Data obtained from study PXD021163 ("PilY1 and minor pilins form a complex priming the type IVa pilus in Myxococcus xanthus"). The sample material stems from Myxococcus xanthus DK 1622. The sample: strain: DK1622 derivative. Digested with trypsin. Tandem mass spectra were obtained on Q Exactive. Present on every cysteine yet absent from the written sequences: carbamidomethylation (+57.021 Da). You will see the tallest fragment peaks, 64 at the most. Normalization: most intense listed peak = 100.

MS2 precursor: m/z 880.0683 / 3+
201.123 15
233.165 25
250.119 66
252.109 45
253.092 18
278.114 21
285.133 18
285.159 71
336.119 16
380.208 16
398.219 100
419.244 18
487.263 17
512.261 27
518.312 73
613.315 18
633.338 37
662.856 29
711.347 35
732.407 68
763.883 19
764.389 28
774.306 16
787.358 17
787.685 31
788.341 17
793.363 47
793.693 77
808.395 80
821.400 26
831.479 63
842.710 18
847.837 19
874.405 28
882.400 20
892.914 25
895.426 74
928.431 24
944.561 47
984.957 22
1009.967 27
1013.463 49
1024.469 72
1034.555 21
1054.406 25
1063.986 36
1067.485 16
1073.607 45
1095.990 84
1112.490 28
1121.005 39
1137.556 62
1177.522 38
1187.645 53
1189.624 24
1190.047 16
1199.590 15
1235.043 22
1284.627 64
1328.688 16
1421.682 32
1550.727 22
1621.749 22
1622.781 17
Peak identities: 711.347 -> y6; 808.395 -> y7; 895.426 -> y8; 1024.469 -> y9; 1137.556 -> y10; 1284.627 -> y11; 1421.682 -> y12; 1550.727 -> y13; 1621.749 -> y14; 892.914 -> y15++; 928.431 -> y16++; 1009.967 -> y17++; 1067.485 -> y18++; 1095.990 -> y19++; 1177.522 -> y20++; 285.159 -> b3; 336.119 -> internal YGD; 398.219 -> internal HFI
Possible peptides:
1. GLNYGDYAYAEHFIESPGTTYNR, 0.99
Molecular formula: C119H164N30O39
Bonds covered: 15 of 22
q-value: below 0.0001
Protein: Peptidase, M16 (Pitrilysin) family (MXAN_2091, Q1DAK3)
Residues whose order the peaks leave open: G1-N3, G18-R23